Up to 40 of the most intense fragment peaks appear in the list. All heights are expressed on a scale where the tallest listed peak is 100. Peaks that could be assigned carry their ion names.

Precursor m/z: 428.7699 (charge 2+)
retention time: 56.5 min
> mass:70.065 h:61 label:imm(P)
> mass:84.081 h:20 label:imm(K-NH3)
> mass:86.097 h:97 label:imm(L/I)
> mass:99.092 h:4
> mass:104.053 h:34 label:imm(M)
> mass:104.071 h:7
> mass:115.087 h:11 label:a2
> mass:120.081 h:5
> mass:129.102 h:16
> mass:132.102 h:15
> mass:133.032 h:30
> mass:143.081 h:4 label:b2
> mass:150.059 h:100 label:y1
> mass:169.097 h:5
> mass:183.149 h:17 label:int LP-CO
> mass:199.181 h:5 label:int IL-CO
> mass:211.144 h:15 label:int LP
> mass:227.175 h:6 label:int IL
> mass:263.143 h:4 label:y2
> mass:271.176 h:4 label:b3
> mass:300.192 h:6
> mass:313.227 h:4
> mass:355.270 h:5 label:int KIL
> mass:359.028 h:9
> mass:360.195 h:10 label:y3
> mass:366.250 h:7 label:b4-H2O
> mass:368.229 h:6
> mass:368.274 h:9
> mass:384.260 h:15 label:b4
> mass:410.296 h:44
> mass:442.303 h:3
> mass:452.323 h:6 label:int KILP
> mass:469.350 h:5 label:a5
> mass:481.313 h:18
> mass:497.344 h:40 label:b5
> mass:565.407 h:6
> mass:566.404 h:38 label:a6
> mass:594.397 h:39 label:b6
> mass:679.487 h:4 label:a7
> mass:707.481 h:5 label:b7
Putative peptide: AAKILPIM - 0.99
Calculated mass: 855.5252 Da; Error: +0.1 ppm; Share of listed intensity explained: 75%; Bonds covered: 6 of 7; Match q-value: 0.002; Precursor neutral mass: 855.525 Da; Residues the ladder does not order: none

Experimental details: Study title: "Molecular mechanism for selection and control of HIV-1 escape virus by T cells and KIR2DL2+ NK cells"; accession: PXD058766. Organisms in this study: Homo sapiens and Human immunodeficiency virus 1. Protease treatment was omitted before the peptides were measured. Instrument of acquisition: Q Exactive HF.